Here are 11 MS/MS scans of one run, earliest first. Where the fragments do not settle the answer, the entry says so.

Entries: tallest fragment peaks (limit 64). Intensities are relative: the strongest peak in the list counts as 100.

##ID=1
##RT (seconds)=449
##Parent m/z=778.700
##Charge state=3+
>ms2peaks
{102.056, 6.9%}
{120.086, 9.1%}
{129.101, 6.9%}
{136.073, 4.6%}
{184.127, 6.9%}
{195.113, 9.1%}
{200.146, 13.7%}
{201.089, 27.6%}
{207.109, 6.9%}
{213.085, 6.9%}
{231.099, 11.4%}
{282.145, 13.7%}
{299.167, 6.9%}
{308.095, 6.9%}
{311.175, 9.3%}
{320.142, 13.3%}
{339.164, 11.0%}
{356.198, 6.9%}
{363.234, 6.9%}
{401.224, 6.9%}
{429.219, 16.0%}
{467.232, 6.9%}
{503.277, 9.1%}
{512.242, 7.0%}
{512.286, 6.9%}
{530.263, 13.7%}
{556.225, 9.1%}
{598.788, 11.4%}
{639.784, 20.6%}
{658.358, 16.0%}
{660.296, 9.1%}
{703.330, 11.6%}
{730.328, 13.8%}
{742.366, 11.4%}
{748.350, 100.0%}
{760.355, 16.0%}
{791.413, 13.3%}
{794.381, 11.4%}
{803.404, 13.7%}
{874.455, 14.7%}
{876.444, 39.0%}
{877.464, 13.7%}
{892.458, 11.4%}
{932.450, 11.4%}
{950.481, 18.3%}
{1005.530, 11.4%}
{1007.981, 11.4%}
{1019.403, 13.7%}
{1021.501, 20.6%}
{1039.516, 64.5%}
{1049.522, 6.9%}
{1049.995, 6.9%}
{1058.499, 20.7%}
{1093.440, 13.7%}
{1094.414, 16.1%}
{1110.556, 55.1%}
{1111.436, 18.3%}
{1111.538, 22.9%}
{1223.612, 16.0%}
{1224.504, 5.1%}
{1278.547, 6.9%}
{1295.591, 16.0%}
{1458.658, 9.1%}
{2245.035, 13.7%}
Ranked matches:
#1 QVQC[+305.0682]ISFIAYKPPSFTEA, 0.85
Measured neutral mass: 2333.078 Da
Fragment assignments:
mz,ion
320.142,y3
748.350,y7
876.444,y8
1039.516,y9
1110.556,y10
1223.612,y11
356.198,b3
1111.436,b7
1295.591,b9
1458.658,b10
1007.981,b15++
1058.499,b16++
2245.035,b17
201.089,y2-H2O
730.328,y7-H2O
1021.501,y9-H2O
339.164,b3-NH3
1093.440,b7-H2O
1094.414,b7-NH3
1278.547,b9-NH3
1049.995,b16-NH3++
195.113,int(PP)
231.099,int(TE)
282.145,int(PPS)
530.263,int(PPSFT)
102.056,Imm-E
136.073,Imm-Y

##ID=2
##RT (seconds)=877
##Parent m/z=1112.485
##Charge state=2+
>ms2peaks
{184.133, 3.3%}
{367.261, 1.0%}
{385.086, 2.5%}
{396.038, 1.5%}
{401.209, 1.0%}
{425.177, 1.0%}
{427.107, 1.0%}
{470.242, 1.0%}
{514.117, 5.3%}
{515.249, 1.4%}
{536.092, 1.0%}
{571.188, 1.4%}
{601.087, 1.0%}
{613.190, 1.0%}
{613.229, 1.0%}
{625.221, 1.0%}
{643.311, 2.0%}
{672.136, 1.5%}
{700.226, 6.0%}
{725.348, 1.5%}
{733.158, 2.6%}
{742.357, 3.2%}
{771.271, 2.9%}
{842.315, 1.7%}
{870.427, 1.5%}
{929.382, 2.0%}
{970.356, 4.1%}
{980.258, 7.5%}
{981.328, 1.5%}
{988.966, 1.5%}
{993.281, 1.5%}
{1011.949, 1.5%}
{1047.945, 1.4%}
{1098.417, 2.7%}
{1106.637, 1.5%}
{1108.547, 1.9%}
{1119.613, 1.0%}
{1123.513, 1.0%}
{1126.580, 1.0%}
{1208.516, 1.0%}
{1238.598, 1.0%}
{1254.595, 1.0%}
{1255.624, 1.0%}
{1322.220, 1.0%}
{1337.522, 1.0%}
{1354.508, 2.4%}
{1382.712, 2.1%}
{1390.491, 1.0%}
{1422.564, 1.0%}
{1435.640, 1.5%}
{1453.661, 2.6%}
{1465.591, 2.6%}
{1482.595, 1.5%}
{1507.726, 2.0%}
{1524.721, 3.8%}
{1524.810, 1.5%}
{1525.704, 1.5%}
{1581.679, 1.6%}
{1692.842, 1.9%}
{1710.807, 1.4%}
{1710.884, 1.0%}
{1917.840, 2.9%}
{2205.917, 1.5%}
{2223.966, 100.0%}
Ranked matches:
#1 SLEANQVQQQQGAAASVSC[+305.0682], 0.85
Measured neutral mass: 2222.955 Da
Fragment assignments:
mz,ion
613.190,y3
700.226,y4
771.271,y5
842.315,y6
970.356,y8
1098.417,y9
1482.595,y12
1581.679,y13
401.209,b4
515.249,b5
643.311,b6
870.427,b8
1254.595,b11
1524.721,b15
1710.807,b17
1337.522,y11-NH3
1465.591,y12-NH3
725.348,b7-NH3
1108.547,b10-H2O
1507.726,b15-NH3
1692.842,b17-H2O
2223.966,p

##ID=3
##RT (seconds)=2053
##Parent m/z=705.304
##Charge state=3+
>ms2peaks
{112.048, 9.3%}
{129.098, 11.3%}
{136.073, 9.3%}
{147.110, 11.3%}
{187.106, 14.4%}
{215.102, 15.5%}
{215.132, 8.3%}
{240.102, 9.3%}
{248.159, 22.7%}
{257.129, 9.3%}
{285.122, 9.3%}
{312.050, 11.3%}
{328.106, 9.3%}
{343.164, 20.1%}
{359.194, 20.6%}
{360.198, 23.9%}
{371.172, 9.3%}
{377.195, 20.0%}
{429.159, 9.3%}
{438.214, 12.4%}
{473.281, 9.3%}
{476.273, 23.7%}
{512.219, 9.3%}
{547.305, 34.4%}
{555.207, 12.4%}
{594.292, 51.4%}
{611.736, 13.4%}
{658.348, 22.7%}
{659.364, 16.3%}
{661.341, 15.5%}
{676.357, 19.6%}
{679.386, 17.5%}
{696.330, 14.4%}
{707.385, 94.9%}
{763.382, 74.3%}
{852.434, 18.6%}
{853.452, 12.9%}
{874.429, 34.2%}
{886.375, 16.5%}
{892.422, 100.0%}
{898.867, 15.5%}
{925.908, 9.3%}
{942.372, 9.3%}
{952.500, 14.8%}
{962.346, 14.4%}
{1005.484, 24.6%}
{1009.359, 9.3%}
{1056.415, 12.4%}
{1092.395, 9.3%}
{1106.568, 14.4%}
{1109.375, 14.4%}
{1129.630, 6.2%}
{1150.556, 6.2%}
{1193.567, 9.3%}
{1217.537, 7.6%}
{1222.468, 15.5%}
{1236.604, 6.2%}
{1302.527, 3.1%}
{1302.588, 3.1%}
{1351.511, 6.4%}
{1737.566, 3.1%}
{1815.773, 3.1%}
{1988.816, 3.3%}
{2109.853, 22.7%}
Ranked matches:
#1 DVQQC[+305.0682]ETIESEAVETK, 0.85
Measured neutral mass: 2112.890 Da
Fragment assignments:
mz,ion
147.110,y1
248.159,y2
476.273,y4
547.305,y5
676.357,y6
763.382,y7
892.422,y8
1106.568,y10
886.375,y13++
215.102,b2
343.164,b3
1109.375,b7
1222.468,b8
1351.511,b9
359.194,y3-H2O
658.348,y6-H2O
874.429,y8-H2O
187.106,a2

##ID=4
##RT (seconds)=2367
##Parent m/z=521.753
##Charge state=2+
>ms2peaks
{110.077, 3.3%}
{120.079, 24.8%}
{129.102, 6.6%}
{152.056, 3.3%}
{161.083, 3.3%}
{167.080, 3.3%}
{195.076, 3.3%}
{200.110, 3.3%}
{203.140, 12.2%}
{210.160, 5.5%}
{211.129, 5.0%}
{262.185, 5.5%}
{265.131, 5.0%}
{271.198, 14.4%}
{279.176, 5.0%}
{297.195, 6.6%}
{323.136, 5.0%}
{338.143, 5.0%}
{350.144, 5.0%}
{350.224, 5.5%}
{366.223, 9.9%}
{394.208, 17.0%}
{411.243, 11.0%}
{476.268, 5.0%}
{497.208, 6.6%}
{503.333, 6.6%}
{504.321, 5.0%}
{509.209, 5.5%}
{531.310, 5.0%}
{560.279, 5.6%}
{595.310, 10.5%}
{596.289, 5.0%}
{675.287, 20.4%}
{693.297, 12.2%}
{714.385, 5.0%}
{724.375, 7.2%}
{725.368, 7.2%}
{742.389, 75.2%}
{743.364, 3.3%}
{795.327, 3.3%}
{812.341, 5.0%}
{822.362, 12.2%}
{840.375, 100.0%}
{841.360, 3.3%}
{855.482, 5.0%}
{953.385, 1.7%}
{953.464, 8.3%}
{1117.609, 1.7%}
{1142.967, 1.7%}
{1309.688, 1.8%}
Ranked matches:
#1 KVS[+79.9663]NPSFIA, 0.99
Measured neutral mass: 1041.491 Da
Fragment assignments:
mz,ion
203.140,y2
509.209,b4
693.297,b6
840.375,b7
953.464,b8
210.160,b2-H2O
297.195,b3-H3PO4
595.310,b6-H3PO4
675.287,b6-H2O
338.143,b6-H2O++
742.389,b7-H3PO4
822.362,b7-H2O
855.482,b8-H3PO4
120.079,Imm-F

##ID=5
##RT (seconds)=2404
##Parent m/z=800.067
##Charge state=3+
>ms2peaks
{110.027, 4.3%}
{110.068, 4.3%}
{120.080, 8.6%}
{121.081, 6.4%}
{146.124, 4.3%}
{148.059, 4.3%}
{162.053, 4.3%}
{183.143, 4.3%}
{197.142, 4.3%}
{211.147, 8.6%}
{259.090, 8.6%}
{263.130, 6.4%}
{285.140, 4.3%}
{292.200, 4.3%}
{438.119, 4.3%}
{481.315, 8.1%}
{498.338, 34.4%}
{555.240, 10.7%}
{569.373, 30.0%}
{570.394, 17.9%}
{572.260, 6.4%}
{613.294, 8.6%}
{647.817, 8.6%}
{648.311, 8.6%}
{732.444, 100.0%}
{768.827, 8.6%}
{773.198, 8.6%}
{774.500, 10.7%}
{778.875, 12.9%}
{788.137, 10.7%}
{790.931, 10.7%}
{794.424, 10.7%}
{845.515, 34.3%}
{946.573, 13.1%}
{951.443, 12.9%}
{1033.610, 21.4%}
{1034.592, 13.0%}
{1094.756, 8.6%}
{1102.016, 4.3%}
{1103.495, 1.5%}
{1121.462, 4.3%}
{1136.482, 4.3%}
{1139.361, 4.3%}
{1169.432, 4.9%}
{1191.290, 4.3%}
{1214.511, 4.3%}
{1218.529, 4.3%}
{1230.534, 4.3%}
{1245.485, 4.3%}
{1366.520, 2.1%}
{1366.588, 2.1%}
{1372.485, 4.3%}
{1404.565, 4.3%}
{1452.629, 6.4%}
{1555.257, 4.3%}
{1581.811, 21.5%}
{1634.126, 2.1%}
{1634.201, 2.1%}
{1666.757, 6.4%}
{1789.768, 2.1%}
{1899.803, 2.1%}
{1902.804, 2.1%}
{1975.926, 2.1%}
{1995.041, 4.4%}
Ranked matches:
#1 VPIIC[+305.0682]TGNDFSTLYAPLIR, 0.80
Measured neutral mass: 2397.179 Da
Fragment assignments:
mz,ion
498.338,y4
569.373,y5
732.444,y6
845.515,y7
946.573,y8
1033.610,y9
1975.926,y15
1103.495,b8
1218.529,b9
1452.629,b11
1666.757,b13
481.315,y4-NH3
292.200,b3-H2O
211.147,int(PI)
120.080,Imm-F

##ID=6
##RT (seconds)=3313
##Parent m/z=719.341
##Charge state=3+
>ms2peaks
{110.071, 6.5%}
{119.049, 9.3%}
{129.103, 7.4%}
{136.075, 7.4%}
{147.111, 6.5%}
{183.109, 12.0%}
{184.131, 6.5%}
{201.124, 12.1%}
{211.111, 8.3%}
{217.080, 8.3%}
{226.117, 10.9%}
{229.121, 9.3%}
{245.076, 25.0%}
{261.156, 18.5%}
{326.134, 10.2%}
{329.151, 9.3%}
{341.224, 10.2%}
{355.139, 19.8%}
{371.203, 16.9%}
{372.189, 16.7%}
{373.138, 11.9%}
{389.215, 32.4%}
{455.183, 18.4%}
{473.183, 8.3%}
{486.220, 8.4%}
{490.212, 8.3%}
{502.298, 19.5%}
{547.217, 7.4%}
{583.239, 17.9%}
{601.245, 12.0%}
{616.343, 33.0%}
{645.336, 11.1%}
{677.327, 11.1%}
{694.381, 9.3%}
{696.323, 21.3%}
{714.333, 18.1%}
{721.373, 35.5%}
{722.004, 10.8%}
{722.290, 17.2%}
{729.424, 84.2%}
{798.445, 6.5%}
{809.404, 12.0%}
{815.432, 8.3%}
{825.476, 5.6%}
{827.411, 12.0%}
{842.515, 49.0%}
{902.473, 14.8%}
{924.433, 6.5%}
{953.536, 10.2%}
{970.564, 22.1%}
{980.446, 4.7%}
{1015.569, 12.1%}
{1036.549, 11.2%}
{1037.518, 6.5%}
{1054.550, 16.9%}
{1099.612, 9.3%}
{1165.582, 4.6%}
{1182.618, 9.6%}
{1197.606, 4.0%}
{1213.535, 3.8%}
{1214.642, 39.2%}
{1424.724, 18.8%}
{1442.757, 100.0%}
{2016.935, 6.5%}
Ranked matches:
#1 GQMS[+79.9663]TKEVDEQILNIQNK with an M+1 precursor, 0.80
#2 GQMST[+79.9663]KEVDEQILNIQNK with an M+1 precursor, 0.15
The site of the modification is ambiguous.
Measured neutral mass: 2155.001 Da (M+1 peak)
Fragment assignments under the best match:
mz,ion
147.111,y1
261.156,y2
389.215,y3
502.298,y4
616.343,y5
729.424,y6
842.515,y7
970.564,y8
1099.612,y9
1214.642,y10
1442.757,y12
129.103,y1-H2O
371.203,y3-H2O
372.189,y3-NH3
825.476,y7-NH3
953.536,y8-NH3
1197.606,y10-NH3
1424.724,y12-H2O
217.080,int(DE-CO)
245.076,int(DE)
373.138,int(DEQ)
486.220,int(DEQI)

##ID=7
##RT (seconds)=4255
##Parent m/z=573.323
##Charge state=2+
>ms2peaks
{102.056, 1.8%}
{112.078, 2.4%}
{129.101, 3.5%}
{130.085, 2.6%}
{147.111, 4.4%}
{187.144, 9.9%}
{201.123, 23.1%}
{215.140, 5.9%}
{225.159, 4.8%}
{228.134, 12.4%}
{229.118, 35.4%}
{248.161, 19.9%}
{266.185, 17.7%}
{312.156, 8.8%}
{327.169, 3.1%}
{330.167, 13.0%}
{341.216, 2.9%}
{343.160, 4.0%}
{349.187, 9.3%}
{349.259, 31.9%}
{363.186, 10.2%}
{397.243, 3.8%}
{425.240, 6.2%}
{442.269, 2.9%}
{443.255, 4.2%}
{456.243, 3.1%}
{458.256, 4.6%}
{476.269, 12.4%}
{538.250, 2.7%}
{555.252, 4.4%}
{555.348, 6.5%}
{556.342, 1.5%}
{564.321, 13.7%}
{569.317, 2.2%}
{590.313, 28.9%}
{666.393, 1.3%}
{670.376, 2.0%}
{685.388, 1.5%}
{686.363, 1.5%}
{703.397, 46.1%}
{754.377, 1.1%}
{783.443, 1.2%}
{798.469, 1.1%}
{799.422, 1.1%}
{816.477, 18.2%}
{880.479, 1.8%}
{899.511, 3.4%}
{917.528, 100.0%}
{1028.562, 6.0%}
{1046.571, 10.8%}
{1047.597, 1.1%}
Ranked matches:
#1 VETLLNLDTK, 0.99
Measured neutral mass: 1144.631 Da
Fragment assignments:
mz,ion
147.111,y1
248.161,y2
363.186,y3
476.269,y4
590.313,y5
703.397,y6
816.477,y7
917.528,y8
1046.571,y9
229.118,b2
330.167,b3
443.255,b4
556.342,b5
670.376,b6
129.101,y1-H2O
130.085,y1-NH3
458.256,y4-H2O
685.388,y6-H2O
686.363,y6-NH3
798.469,y7-H2O
899.511,y8-H2O
1028.562,y9-H2O
312.156,b3-H2O
425.240,b4-H2O
880.479,b8-H2O
201.123,a2
564.321,p-H2O++
187.144,int(TL-CO)
215.140,int(TL)
228.134,int(LN)
341.216,int(LLN)
343.160,int(NLD)
456.243,int(LNLD)
102.056,Imm-E

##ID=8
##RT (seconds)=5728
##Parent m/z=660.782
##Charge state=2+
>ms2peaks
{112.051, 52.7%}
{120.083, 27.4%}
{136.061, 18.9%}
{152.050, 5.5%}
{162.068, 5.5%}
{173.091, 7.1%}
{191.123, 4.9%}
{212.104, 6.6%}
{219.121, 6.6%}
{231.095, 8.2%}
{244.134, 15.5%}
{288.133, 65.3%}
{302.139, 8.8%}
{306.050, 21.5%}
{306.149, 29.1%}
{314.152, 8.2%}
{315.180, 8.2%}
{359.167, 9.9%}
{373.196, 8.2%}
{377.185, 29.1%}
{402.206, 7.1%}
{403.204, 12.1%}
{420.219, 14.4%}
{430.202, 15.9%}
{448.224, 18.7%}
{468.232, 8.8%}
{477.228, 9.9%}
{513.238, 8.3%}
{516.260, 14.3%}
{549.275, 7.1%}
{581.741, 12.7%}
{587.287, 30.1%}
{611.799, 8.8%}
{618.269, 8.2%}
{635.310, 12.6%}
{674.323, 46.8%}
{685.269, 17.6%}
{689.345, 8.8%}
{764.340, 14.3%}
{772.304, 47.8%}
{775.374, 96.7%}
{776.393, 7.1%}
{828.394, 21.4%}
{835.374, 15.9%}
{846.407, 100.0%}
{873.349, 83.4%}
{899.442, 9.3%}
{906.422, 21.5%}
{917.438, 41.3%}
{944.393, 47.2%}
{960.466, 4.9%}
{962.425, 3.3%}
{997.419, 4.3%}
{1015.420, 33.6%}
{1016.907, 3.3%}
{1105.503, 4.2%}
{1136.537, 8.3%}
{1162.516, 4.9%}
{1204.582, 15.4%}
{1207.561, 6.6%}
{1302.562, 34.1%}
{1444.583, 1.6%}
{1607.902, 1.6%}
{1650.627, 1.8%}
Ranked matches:
#1 ASFAATSANSAS[+79.9663]R, 0.85
#2 ASFAATSANS[+79.9663]ASR, 0.10
The site of the modification is ambiguous.
Measured neutral mass: 1319.549 Da
Fragment assignments under the best match:
mz,ion
685.269,y6
772.304,y7
873.349,y8
944.393,y9
1015.420,y10
1162.516,y11
581.741,y11++
306.149,b3
377.185,b4
448.224,b5
549.275,b6
315.180,y3-H3PO4
402.206,y4-H3PO4
516.260,y5-H3PO4
587.287,y6-H3PO4
674.323,y7-H3PO4
775.374,y8-H3PO4
846.407,y9-H3PO4
917.438,y10-H3PO4
997.419,y10-H2O
288.133,b3-H2O
359.167,b4-H2O
430.202,b5-H2O
962.425,b11-NH3
611.799,p-H3PO4++
120.083,Imm-F

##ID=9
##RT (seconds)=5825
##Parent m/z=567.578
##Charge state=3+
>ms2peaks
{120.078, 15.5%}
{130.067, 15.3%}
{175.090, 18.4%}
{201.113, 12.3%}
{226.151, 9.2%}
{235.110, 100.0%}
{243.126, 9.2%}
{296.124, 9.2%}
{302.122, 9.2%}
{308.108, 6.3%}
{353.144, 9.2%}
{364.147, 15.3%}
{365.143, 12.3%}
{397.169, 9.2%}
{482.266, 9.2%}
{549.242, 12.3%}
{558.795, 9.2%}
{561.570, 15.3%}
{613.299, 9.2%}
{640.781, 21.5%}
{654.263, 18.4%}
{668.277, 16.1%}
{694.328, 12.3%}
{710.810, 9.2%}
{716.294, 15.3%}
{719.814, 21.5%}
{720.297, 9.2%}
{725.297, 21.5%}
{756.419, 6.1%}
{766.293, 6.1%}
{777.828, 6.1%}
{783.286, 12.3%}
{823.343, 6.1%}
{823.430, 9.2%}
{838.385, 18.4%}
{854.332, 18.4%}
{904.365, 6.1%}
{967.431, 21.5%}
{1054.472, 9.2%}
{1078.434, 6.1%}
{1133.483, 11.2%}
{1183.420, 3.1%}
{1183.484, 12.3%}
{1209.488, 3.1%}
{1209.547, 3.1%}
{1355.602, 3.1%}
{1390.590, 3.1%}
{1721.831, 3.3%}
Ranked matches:
#1 DFTGPSELADC[+305.0682]LK, 0.90
Measured neutral mass: 1699.712 Da
Fragment assignments:
mz,ion
668.277,y3
783.286,y4
854.332,y5
967.431,y6
1183.484,y8
640.781,y9++
719.814,y11++
364.147,b3
1078.434,y7-H2O
710.810,y11-H2O++
716.294,b7-H2O
235.110,a2
561.570,p-H2O+++

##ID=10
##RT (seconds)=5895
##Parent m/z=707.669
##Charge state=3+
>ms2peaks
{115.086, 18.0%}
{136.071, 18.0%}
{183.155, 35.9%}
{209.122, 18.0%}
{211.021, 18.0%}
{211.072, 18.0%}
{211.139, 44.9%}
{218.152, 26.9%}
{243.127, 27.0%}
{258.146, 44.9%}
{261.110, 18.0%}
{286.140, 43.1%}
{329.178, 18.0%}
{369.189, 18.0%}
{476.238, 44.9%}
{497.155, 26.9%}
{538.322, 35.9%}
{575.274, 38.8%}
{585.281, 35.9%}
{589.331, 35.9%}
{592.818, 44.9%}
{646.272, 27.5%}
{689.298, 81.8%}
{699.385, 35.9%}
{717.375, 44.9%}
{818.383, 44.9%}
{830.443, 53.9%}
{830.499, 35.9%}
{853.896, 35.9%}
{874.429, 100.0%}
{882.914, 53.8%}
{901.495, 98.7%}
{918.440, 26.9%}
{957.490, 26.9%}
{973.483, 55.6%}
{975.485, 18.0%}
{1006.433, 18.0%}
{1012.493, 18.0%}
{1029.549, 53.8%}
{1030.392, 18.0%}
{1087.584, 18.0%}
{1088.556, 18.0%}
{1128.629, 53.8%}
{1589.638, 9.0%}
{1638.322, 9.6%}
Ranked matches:
#1 ADVAEVC[+305.0682]VQALQLEEAK, 0.90
Measured neutral mass: 2119.985 Da
Fragment assignments:
mz,ion
218.152,y2
476.238,y4
589.331,y5
717.375,y6
901.495,y8
1029.549,y9
1128.629,y10
818.383,y12++
882.914,y13++
918.440,y14++
286.140,b3
585.281,b6
329.178,y3-H2O
258.146,a3

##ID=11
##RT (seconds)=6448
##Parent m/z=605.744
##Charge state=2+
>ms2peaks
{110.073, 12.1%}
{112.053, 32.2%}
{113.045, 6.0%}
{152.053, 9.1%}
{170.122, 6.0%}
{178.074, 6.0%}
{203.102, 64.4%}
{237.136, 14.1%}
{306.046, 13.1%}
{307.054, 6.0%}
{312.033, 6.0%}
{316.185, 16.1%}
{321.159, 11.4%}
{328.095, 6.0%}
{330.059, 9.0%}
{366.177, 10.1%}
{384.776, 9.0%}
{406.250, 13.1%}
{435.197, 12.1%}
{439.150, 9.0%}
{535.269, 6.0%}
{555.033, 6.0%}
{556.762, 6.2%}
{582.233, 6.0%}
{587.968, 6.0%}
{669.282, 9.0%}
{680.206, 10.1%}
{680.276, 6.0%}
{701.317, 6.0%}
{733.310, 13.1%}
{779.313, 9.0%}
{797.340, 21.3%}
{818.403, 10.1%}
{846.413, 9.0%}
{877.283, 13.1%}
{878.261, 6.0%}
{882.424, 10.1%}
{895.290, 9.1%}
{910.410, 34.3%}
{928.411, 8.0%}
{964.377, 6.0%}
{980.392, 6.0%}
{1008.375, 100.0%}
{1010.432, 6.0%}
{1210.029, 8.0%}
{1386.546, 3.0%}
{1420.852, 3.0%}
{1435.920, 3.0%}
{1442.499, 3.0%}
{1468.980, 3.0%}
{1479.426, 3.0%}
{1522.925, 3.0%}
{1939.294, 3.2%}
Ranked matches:
#1 HVES[+79.9663]M[+15.9949]SQLPS, 0.95
Measured neutral mass: 1209.473 Da
Fragment assignments:
mz,ion
203.102,y2
316.185,y3
237.136,b2
366.177,b3
680.206,b5
895.290,b7
1008.375,b8
435.197,b4-H3PO4
582.233,b5-H3PO4
877.283,b7-H2O
878.261,b7-NH3
439.150,b7-H2O++
910.410,b8-H3PO4
556.762,p-H3PO4++
110.073,Imm-H

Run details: The sample under study is from Arabidopsis thaliana. The protease here was trypsin. Spectrometer: TripleTOF 5600.